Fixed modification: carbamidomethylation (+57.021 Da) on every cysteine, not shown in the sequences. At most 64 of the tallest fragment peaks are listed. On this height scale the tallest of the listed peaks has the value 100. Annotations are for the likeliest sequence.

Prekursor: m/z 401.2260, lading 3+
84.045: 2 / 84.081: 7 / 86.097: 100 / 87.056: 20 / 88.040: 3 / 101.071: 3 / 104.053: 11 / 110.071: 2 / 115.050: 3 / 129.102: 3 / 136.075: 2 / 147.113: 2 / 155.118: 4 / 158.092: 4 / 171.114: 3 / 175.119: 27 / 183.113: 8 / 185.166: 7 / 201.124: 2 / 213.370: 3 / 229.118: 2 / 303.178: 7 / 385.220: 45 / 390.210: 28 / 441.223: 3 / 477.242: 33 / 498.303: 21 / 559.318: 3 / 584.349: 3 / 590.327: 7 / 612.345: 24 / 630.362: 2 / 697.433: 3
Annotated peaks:
y_1: 175.12
y_2: 303.18
y_3: 390.21
y_4: 477.24
y_5: 590.33
b_3: 385.22
b_4: 498.30
b_5: 612.35
y_1-NH3: 158.09
a_5: 584.35
int LS-H2O: 183.11
int LS: 201.12
int ID: 229.12
imm Q-NH3: 84.05
imm L/I: 86.10
imm N: 87.06
imm D: 88.04
imm Q: 101.07
Peptide call: RIDINLSSQR
Est. probability: 99%
Modified residues: none
Formula: C49H88N18O17
Precursor mass error: -1.1 ppm
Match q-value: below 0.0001
Measured neutral mass: 1200.656 Da
Residues whose order the peaks leave open: R1-D3

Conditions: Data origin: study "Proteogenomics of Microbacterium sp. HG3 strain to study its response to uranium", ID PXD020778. Taxon: Microbacterium sp. The study examines the proteome of Microbacterium sp. HG3 exposed to 10 µM uranyl nitrate compared with unexposed control cultures. Samples were taken 30 min, 4 h and 24 h after exposure, and spectra were searched against a protein database derived from the strain's complete genome. The sample: strain: HG3. Digestion enzyme: trypsin. Run on Q Exactive HF.